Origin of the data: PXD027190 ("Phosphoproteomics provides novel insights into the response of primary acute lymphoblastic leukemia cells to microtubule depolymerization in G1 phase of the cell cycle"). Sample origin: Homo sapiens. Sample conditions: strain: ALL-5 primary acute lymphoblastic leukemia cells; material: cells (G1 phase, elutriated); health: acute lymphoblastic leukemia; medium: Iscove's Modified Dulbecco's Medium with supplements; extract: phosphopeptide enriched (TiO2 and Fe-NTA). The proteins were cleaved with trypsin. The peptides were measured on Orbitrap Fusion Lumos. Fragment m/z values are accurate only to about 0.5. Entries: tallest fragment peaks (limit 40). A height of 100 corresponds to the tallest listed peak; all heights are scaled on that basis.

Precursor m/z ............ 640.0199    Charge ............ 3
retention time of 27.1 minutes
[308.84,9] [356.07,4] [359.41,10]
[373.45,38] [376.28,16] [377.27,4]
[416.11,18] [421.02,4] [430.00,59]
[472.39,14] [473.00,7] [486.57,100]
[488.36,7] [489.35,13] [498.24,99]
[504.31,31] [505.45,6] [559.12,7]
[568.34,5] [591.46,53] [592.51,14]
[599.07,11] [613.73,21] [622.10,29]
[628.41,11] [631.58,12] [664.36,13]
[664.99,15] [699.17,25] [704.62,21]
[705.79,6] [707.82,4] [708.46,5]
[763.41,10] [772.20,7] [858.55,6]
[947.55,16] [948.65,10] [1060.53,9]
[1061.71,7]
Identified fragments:
  376.28 y1 +K[TMT6plex]
  504.31 y2 +Q
  591.46 y3 +S
  704.62 y4 +L
  947.55 y5 +Y[Phospho]
  1060.53 y6 +I
  308.84 b3 2+ +[TMT6plex]-RTE
  373.45 b4 2+ +E
  858.55 b5 +L
  430.00 b5 2+
  486.57 b6 2+ +I
  664.36 b8 2+ +Y[Phospho]L
  772.20 b10 2+ +SQ
  359.41 y1-NH3
  421.02 b5-H2O 2+
  599.07 b7-H2O 2+
  699.17 b9-H2O 2+
  377.27 y1 13C
  505.45 y2 13C
  592.51 y3 13C
  705.79 y4 13C
  948.65 y5 13C
  1061.71 y6 13C
Potential peptides:
1. [TMT6plex]-RTEELIY[Phospho]LSQK[TMT6plex] - 99%
Modifications: a TMT 6/10/11-plex tag on the N-terminus, phosphorylation on Y7 and a TMT 6/10/11-plex tag on K11
Error: +0.0 ppm
Bond coverage: 8 of 10
Protein: Rho guanine nucleotide exchange factor 5 (ARHGEF5, Q12774)
Location: 1364-1374
Measured neutral mass: 1917.038 Da